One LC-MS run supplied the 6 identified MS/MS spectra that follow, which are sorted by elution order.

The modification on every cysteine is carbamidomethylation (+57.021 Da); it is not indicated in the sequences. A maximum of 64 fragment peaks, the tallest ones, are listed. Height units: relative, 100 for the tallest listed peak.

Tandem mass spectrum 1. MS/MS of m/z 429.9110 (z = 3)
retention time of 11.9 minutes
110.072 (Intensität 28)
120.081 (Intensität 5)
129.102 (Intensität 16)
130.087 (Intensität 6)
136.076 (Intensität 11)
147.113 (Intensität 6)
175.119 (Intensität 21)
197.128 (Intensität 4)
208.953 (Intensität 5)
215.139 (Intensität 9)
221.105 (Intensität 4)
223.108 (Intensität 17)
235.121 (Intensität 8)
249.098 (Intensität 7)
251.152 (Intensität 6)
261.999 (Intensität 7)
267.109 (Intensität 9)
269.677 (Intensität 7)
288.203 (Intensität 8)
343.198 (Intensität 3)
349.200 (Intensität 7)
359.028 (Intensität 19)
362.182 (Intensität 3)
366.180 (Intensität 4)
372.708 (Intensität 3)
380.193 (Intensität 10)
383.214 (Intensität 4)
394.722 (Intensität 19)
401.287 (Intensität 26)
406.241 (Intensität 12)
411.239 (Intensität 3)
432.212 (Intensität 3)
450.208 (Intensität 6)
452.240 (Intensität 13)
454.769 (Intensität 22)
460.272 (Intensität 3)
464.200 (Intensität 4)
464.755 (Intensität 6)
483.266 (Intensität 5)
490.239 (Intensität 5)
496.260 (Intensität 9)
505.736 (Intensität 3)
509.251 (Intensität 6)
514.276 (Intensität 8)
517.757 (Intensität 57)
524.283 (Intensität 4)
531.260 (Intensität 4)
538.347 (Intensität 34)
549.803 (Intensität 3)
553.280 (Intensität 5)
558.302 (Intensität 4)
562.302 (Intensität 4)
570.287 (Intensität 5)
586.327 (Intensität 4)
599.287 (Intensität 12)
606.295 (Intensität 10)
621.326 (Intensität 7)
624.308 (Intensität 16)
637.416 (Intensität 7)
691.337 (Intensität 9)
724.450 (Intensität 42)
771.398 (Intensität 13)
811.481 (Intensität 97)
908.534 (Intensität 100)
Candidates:
- IEHPSSVHLIR, 99%
Identified fragments:
110.072 (Intensität 28) <immonium H>
120.081 (Intensität 5) <n/a>
129.102 (Intensität 16) <n/a>
130.087 (Intensität 6) <n/a>
136.076 (Intensität 11) <n/a>
147.113 (Intensität 6) <n/a>
175.119 (Intensität 21) <y1>
197.128 (Intensität 4) <n/a>
208.953 (Intensität 5) <n/a>
215.139 (Intensität 9) <a2>
221.105 (Intensität 4) <n/a>
223.108 (Intensität 17) <n/a>
235.121 (Intensität 8) <internal HP>
249.098 (Intensität 7) <internal EH-H2O>
251.152 (Intensität 6) <internal HL>
261.999 (Intensität 7) <n/a>
267.109 (Intensität 9) <internal EH>
269.677 (Intensität 7) <y4++>
288.203 (Intensität 8) <y2>
343.198 (Intensität 3) <n/a>
349.200 (Intensität 7) <y9+++>
359.028 (Intensität 19) <n/a>
362.182 (Intensität 3) <b3-H2O>
366.180 (Intensität 4) <n/a>
372.708 (Intensität 3) <n/a>
380.193 (Intensität 10) <b3>
383.214 (Intensität 4) <n/a>
394.722 (Intensität 19) <n/a>
401.287 (Intensität 26) <y3>
406.241 (Intensität 12) <y7++>
411.239 (Intensität 3) <n/a>
432.212 (Intensität 3) <n/a>
450.208 (Intensität 6) <n/a>
452.240 (Intensität 13) <n/a>
454.769 (Intensität 22) <y8++>
460.272 (Intensität 3) <n/a>
464.200 (Intensität 4) <n/a>
464.755 (Intensität 6) <n/a>
483.266 (Intensität 5) <n/a>
490.239 (Intensität 5) <n/a>
496.260 (Intensität 9) <n/a>
505.736 (Intensität 3) <n/a>
509.251 (Intensität 6) <n/a>
514.276 (Intensität 8) <n/a>
517.757 (Intensität 57) <n/a>
524.283 (Intensität 4) <n/a>
531.260 (Intensität 4) <n/a>
538.347 (Intensität 34) <y4>
549.803 (Intensität 3) <n/a>
553.280 (Intensität 5) <n/a>
558.302 (Intensität 4) <n/a>
562.302 (Intensität 4) <n/a>
570.287 (Intensität 5) <n/a>
586.327 (Intensität 4) <n/a>
599.287 (Intensität 12) <n/a>
606.295 (Intensität 10) <n/a>
621.326 (Intensität 7) <n/a>
624.308 (Intensität 16) <n/a>
637.416 (Intensität 7) <y5>
691.337 (Intensität 9) <n/a>
724.450 (Intensität 42) <y6>
771.398 (Intensität 13) <n/a>
811.481 (Intensität 97) <y7>
908.534 (Intensität 100) <y8>

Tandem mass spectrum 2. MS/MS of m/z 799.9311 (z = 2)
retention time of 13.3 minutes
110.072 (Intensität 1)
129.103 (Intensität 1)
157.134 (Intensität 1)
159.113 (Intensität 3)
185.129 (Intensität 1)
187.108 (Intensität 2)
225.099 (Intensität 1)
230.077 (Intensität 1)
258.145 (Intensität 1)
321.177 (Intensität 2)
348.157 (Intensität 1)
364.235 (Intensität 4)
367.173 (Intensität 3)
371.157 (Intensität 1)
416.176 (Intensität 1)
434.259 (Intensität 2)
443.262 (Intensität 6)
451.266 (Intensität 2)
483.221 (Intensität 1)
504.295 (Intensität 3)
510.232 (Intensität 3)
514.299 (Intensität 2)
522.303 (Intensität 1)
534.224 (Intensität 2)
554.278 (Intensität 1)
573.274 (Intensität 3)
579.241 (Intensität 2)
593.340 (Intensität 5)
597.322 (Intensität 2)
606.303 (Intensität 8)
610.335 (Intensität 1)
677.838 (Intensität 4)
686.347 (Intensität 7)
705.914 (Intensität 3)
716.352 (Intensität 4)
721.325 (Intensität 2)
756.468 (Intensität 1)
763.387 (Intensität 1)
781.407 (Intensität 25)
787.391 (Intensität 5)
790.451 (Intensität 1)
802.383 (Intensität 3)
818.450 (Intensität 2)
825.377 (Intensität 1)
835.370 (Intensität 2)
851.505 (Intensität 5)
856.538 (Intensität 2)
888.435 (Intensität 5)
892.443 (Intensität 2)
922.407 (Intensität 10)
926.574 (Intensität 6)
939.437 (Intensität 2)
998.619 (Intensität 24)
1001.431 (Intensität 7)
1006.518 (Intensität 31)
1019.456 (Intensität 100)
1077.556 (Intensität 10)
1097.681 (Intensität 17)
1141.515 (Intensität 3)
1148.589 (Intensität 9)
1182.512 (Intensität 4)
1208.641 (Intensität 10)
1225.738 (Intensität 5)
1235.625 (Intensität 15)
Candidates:
- LLHSAAPQPSYISSK, 99%
Identified fragments:
110.072 (Intensität 1) <immonium H>
129.103 (Intensität 1) <y1-H2O>
157.134 (Intensität 1) <n/a>
159.113 (Intensität 3) <n/a>
185.129 (Intensität 1) <n/a>
187.108 (Intensität 2) <n/a>
225.099 (Intensität 1) <n/a>
230.077 (Intensität 1) <n/a>
258.145 (Intensität 1) <n/a>
321.177 (Intensität 2) <y3>
348.157 (Intensität 1) <internal PSY>
364.235 (Intensität 4) <b3>
367.173 (Intensität 3) <internal HSAA>
371.157 (Intensität 1) <n/a>
416.176 (Intensität 1) <n/a>
434.259 (Intensität 2) <y4>
443.262 (Intensität 6) <n/a>
451.266 (Intensität 2) <b4>
483.221 (Intensität 1) <n/a>
504.295 (Intensität 3) <b5-H2O>
510.232 (Intensität 3) <n/a>
514.299 (Intensität 2) <n/a>
522.303 (Intensität 1) <b5>
534.224 (Intensität 2) <n/a>
554.278 (Intensität 1) <n/a>
573.274 (Intensität 3) <n/a>
579.241 (Intensität 2) <n/a>
593.340 (Intensität 5) <b6>
597.322 (Intensität 2) <y5>
606.303 (Intensität 8) <n/a>
610.335 (Intensität 1) <n/a>
677.838 (Intensität 4) <y13-H2O++>
686.347 (Intensität 7) <internal PQPSYI>
705.914 (Intensität 3) <n/a>
716.352 (Intensität 4) <n/a>
721.325 (Intensität 2) <n/a>
756.468 (Intensität 1) <n/a>
763.387 (Intensität 1) <n/a>
781.407 (Intensität 25) <y7>
787.391 (Intensität 5) <n/a>
790.451 (Intensität 1) <a8>
802.383 (Intensität 3) <n/a>
818.450 (Intensität 2) <b8>
825.377 (Intensität 1) <n/a>
835.370 (Intensität 2) <n/a>
851.505 (Intensität 5) <n/a>
856.538 (Intensität 2) <n/a>
888.435 (Intensität 5) <n/a>
892.443 (Intensität 2) <y8-NH3>
922.407 (Intensität 10) <n/a>
926.574 (Intensität 6) <n/a>
939.437 (Intensität 2) <n/a>
998.619 (Intensität 24) <n/a>
1001.431 (Intensität 7) <n/a>
1006.518 (Intensität 31) <y9>
1019.456 (Intensität 100) <n/a>
1077.556 (Intensität 10) <y10>
1097.681 (Intensität 17) <n/a>
1141.515 (Intensität 3) <n/a>
1148.589 (Intensität 9) <y11>
1182.512 (Intensität 4) <n/a>
1208.641 (Intensität 10) <n/a>
1225.738 (Intensität 5) <n/a>
1235.625 (Intensität 15) <y12>
Likely interfering peptide: SVDNYPSNDCLGTR, charge 2, m/z 799.35; its peaks: b2 187.108, b4 416.176, b5 579.241, y5 606.303, y6 721.325, y7 835.370, y8 922.407, y9 1019.456, y10 1182.512

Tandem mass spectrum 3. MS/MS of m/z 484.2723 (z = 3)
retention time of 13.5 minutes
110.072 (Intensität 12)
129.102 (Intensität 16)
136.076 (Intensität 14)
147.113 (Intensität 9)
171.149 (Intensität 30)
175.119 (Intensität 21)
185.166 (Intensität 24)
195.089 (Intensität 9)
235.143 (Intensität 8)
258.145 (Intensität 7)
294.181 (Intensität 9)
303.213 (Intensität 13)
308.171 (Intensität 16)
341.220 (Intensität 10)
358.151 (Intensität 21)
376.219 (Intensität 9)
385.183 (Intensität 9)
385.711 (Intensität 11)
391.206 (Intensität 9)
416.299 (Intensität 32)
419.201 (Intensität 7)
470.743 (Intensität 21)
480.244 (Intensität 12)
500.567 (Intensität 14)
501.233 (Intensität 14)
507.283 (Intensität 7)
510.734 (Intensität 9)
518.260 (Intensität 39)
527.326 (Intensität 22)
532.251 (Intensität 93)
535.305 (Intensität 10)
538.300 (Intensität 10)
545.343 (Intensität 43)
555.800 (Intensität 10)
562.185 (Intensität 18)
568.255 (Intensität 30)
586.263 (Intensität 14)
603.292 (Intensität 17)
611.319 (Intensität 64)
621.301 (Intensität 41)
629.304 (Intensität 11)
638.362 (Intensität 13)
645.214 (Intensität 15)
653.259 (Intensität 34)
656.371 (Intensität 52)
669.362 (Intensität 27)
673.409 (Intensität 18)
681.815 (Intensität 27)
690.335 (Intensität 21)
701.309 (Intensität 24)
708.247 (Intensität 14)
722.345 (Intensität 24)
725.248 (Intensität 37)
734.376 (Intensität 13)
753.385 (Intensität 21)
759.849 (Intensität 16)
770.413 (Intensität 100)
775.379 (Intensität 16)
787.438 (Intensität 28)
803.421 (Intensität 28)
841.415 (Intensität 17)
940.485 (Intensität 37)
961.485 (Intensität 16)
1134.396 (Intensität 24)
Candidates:
- LVYCRTLELRK, 99%
Identified fragments:
110.072 (Intensität 12) <n/a>
129.102 (Intensität 16) <y1-H2O>
136.076 (Intensität 14) <immonium Y>
147.113 (Intensität 9) <y1>
171.149 (Intensität 30) <n/a>
175.119 (Intensität 21) <n/a>
185.166 (Intensität 24) <a2>
195.089 (Intensität 9) <n/a>
235.143 (Intensität 8) <n/a>
258.145 (Intensität 7) <n/a>
294.181 (Intensität 9) <n/a>
303.213 (Intensität 13) <y2>
308.171 (Intensität 16) <n/a>
341.220 (Intensität 10) <n/a>
358.151 (Intensität 21) <n/a>
376.219 (Intensität 9) <b3>
385.183 (Intensität 9) <n/a>
385.711 (Intensität 11) <n/a>
391.206 (Intensität 9) <n/a>
416.299 (Intensität 32) <y3>
419.201 (Intensität 7) <n/a>
470.743 (Intensität 21) <n/a>
480.244 (Intensität 12) <n/a>
500.567 (Intensität 14) <n/a>
501.233 (Intensität 14) <n/a>
507.283 (Intensität 7) <n/a>
510.734 (Intensität 9) <n/a>
518.260 (Intensität 39) <b8++>
527.326 (Intensität 22) <y4-H2O>
532.251 (Intensität 93) <n/a>
535.305 (Intensität 10) <n/a>
538.300 (Intensität 10) <y8++>
545.343 (Intensität 43) <y4>
555.800 (Intensität 10) <n/a>
562.185 (Intensität 18) <n/a>
568.255 (Intensität 30) <n/a>
586.263 (Intensität 14) <n/a>
603.292 (Intensität 17) <n/a>
611.319 (Intensität 64) <y9-NH3++>
621.301 (Intensität 41) <n/a>
629.304 (Intensität 11) <n/a>
638.362 (Intensität 13) <n/a>
645.214 (Intensität 15) <n/a>
653.259 (Intensität 34) <n/a>
656.371 (Intensität 52) <n/a>
669.362 (Intensität 27) <y10++>
673.409 (Intensität 18) <n/a>
681.815 (Intensität 27) <n/a>
690.335 (Intensität 21) <n/a>
701.309 (Intensität 24) <n/a>
708.247 (Intensität 14) <n/a>
722.345 (Intensität 24) <n/a>
725.248 (Intensität 37) <n/a>
734.376 (Intensität 13) <n/a>
753.385 (Intensität 21) <n/a>
759.849 (Intensität 16) <n/a>
770.413 (Intensität 100) <n/a>
775.379 (Intensität 16) <b6-H2O>
787.438 (Intensität 28) <n/a>
803.421 (Intensität 28) <n/a>
841.415 (Intensität 17) <n/a>
940.485 (Intensität 37) <n/a>
961.485 (Intensität 16) <n/a>
1134.396 (Intensität 24) <n/a>

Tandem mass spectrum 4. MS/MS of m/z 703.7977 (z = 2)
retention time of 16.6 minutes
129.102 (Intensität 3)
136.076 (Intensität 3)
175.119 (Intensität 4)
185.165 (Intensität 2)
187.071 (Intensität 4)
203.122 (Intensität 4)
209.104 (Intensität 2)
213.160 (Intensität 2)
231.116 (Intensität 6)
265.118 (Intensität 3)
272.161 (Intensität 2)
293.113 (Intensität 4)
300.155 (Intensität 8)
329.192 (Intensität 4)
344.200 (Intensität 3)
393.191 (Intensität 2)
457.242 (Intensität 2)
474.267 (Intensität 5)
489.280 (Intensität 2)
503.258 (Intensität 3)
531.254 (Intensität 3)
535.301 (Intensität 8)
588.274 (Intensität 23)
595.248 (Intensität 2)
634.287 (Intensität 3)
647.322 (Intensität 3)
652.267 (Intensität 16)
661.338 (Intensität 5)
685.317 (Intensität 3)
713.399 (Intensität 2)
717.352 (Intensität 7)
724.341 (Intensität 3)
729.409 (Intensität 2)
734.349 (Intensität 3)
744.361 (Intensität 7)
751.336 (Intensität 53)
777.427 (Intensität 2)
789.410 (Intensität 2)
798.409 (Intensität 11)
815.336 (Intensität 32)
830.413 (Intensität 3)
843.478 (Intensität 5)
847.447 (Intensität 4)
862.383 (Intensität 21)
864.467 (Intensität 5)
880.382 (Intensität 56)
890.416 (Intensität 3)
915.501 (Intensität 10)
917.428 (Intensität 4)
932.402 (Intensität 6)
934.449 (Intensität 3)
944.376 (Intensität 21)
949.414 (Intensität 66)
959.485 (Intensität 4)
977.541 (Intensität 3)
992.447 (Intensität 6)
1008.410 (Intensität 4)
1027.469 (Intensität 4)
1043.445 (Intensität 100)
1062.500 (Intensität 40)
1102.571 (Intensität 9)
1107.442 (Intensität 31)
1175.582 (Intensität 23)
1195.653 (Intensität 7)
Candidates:
- DAIYEYGSDAM(+15.99)R, 99%
Identified fragments:
129.102 (Intensität 3) <n/a>
136.076 (Intensität 3) <immonium Y>
175.119 (Intensität 4) <y1>
185.165 (Intensität 2) <n/a>
187.071 (Intensität 4) <b2>
203.122 (Intensität 4) <n/a>
209.104 (Intensität 2) <n/a>
213.160 (Intensität 2) <n/a>
231.116 (Intensität 6) <n/a>
265.118 (Intensität 3) <n/a>
272.161 (Intensität 2) <a3>
293.113 (Intensität 4) <n/a>
300.155 (Intensität 8) <b3>
329.192 (Intensität 4) <y3-CH4SO>
344.200 (Intensität 3) <n/a>
393.191 (Intensität 2) <y3>
457.242 (Intensität 2) <n/a>
474.267 (Intensität 5) <n/a>
489.280 (Intensität 2) <n/a>
503.258 (Intensität 3) <n/a>
531.254 (Intensität 3) <y5-CH4SO>
535.301 (Intensität 8) <n/a>
588.274 (Intensität 23) <y6-CH4SO>
595.248 (Intensität 2) <y5>
634.287 (Intensität 3) <n/a>
647.322 (Intensität 3) <n/a>
652.267 (Intensität 16) <y6>
661.338 (Intensität 5) <n/a>
685.317 (Intensität 3) <n/a>
713.399 (Intensität 2) <n/a>
717.352 (Intensität 7) <n/a>
724.341 (Intensität 3) <n/a>
729.409 (Intensität 2) <n/a>
734.349 (Intensität 3) <n/a>
744.361 (Intensität 7) <n/a>
751.336 (Intensität 53) <y7-CH4SO>
777.427 (Intensität 2) <n/a>
789.410 (Intensität 2) <n/a>
798.409 (Intensität 11) <n/a>
815.336 (Intensität 32) <y7>
830.413 (Intensität 3) <n/a>
843.478 (Intensität 5) <n/a>
847.447 (Intensität 4) <n/a>
862.383 (Intensität 21) <n/a>
864.467 (Intensität 5) <n/a>
880.382 (Intensität 56) <y8-CH4SO>
890.416 (Intensität 3) <n/a>
915.501 (Intensität 10) <n/a>
917.428 (Intensität 4) <n/a>
932.402 (Intensität 6) <n/a>
934.449 (Intensität 3) <n/a>
944.376 (Intensität 21) <y8>
949.414 (Intensität 66) <n/a>
959.485 (Intensität 4) <n/a>
977.541 (Intensität 3) <n/a>
992.447 (Intensität 6) <n/a>
1008.410 (Intensität 4) <n/a>
1027.469 (Intensität 4) <n/a>
1043.445 (Intensität 100) <y9-CH4SO>
1062.500 (Intensität 40) <n/a>
1102.571 (Intensität 9) <n/a>
1107.442 (Intensität 31) <y9>
1175.582 (Intensität 23) <n/a>
1195.653 (Intensität 7) <n/a>

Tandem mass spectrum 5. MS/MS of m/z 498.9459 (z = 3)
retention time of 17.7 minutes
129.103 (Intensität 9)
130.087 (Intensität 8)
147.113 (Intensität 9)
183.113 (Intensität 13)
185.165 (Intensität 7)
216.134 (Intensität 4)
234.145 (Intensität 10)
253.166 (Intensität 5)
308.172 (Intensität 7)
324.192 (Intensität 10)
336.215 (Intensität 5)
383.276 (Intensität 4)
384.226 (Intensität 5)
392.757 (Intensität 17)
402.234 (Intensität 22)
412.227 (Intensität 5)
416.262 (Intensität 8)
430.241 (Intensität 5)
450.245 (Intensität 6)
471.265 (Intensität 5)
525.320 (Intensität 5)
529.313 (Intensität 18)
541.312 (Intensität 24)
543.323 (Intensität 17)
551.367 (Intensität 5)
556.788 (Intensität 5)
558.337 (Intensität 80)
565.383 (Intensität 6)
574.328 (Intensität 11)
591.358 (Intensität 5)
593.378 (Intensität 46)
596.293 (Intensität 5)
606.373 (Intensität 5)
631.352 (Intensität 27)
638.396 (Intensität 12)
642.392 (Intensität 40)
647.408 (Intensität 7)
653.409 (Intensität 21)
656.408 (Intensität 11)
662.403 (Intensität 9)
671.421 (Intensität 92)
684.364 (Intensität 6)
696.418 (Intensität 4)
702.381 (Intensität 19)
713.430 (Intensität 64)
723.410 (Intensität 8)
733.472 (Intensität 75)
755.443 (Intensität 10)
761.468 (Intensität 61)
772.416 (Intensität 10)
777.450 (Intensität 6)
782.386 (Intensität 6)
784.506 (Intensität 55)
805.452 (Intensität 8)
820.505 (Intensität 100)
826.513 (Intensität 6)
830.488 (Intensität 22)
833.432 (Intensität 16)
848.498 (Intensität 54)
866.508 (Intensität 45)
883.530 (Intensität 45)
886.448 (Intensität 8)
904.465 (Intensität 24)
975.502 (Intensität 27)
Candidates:
- VIAVHAAMAGGTGLAR, 90%
Identified fragments:
129.103 (Intensität 9) <n/a>
130.087 (Intensität 8) <n/a>
147.113 (Intensität 9) <n/a>
183.113 (Intensität 13) <n/a>
185.165 (Intensität 7) <a2>
216.134 (Intensität 4) <n/a>
234.145 (Intensität 10) <n/a>
253.166 (Intensität 5) <n/a>
308.172 (Intensität 7) <n/a>
324.192 (Intensität 10) <n/a>
336.215 (Intensität 5) <n/a>
383.276 (Intensität 4) <n/a>
384.226 (Intensität 5) <n/a>
392.757 (Intensität 17) <n/a>
402.234 (Intensität 22) <n/a>
412.227 (Intensität 5) <n/a>
416.262 (Intensität 8) <y4>
430.241 (Intensität 5) <n/a>
450.245 (Intensität 6) <n/a>
471.265 (Intensität 5) <n/a>
525.320 (Intensität 5) <n/a>
529.313 (Intensität 18) <n/a>
541.312 (Intensität 24) <n/a>
543.323 (Intensität 17) <n/a>
551.367 (Intensität 5) <n/a>
556.788 (Intensität 5) <y12++>
558.337 (Intensität 80) <n/a>
565.383 (Intensität 6) <n/a>
574.328 (Intensität 11) <y6>
591.358 (Intensität 5) <b6>
593.378 (Intensität 46) <n/a>
596.293 (Intensität 5) <n/a>
606.373 (Intensität 5) <n/a>
631.352 (Intensität 27) <y7>
638.396 (Intensität 12) <n/a>
642.392 (Intensität 40) <n/a>
647.408 (Intensität 7) <n/a>
653.409 (Intensität 21) <n/a>
656.408 (Intensität 11) <n/a>
662.403 (Intensität 9) <b7>
671.421 (Intensität 92) <n/a>
684.364 (Intensität 6) <n/a>
696.418 (Intensität 4) <n/a>
702.381 (Intensität 19) <y8>
713.430 (Intensität 64) <n/a>
723.410 (Intensität 8) <n/a>
733.472 (Intensität 75) <n/a>
755.443 (Intensität 10) <n/a>
761.468 (Intensität 61) <n/a>
772.416 (Intensität 10) <n/a>
777.450 (Intensität 6) <n/a>
782.386 (Intensität 6) <n/a>
784.506 (Intensität 55) <n/a>
805.452 (Intensität 8) <n/a>
820.505 (Intensität 100) <n/a>
826.513 (Intensität 6) <n/a>
830.488 (Intensität 22) <n/a>
833.432 (Intensität 16) <y9>
848.498 (Intensität 54) <n/a>
866.508 (Intensität 45) <n/a>
883.530 (Intensität 45) <n/a>
886.448 (Intensität 8) <y10-H2O>
904.465 (Intensität 24) <y10>
975.502 (Intensität 27) <y11>

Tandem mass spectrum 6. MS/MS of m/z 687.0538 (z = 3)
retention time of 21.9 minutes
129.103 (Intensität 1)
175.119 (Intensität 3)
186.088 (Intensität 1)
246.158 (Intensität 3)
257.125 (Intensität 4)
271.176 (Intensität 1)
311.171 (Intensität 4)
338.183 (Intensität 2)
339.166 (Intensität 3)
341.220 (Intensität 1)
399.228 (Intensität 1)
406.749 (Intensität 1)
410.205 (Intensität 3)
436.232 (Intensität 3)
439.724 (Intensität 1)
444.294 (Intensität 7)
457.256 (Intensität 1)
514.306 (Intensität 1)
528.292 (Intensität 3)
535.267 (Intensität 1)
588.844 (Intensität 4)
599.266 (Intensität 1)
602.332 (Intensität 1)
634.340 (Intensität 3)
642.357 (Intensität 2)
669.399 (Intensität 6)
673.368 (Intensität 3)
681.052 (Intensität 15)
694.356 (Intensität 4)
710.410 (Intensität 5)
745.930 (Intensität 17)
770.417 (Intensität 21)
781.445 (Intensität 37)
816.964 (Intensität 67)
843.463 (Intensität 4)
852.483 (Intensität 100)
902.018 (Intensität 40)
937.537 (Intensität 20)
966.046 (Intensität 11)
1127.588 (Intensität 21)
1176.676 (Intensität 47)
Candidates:
- QGAVAAAASRPPVIPAGVAEAR, 99%
Identified fragments:
129.103 (Intensität 1) <n/a>
175.119 (Intensität 3) <y1>
186.088 (Intensität 1) <b2>
246.158 (Intensität 3) <y2>
257.125 (Intensität 4) <b3>
271.176 (Intensität 1) <n/a>
311.171 (Intensität 4) <n/a>
338.183 (Intensität 2) <b4-H2O>
339.166 (Intensität 3) <b4-NH3>
341.220 (Intensität 1) <n/a>
399.228 (Intensität 1) <n/a>
406.749 (Intensität 1) <n/a>
410.205 (Intensität 3) <b5-NH3>
436.232 (Intensität 3) <n/a>
439.724 (Intensität 1) <n/a>
444.294 (Intensität 7) <n/a>
457.256 (Intensität 1) <n/a>
514.306 (Intensität 1) <n/a>
528.292 (Intensität 3) <n/a>
535.267 (Intensität 1) <n/a>
588.844 (Intensität 4) <y12++>
599.266 (Intensität 1) <n/a>
602.332 (Intensität 1) <y6>
634.340 (Intensität 3) <n/a>
642.357 (Intensität 2) <n/a>
669.399 (Intensität 6) <n/a>
673.368 (Intensität 3) <y7>
681.052 (Intensität 15) <precursor-H2O+++>
694.356 (Intensität 4) <n/a>
710.410 (Intensität 5) <y14++>
745.930 (Intensität 17) <y15++>
770.417 (Intensität 21) <y8>
781.445 (Intensität 37) <y16++>
816.964 (Intensität 67) <y17++>
843.463 (Intensität 4) <n/a>
852.483 (Intensität 100) <y18++>
902.018 (Intensität 40) <y19++>
937.537 (Intensität 20) <y20++>
966.046 (Intensität 11) <y21++>
1127.588 (Intensität 21) <n/a>
1176.676 (Intensität 47) <y12>

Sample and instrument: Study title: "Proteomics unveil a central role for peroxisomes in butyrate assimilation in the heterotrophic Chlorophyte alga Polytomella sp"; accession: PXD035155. Source organism: Polytomella sp. SAG 198.80. Conditions of this sample: strain: SAG 198.80; material: cells; medium: HAP medium with acetate (1 gC/L); time: exponential growth phase. Proteolysis was carried out with trypsin. Acquisition was done on Q Exactive HF.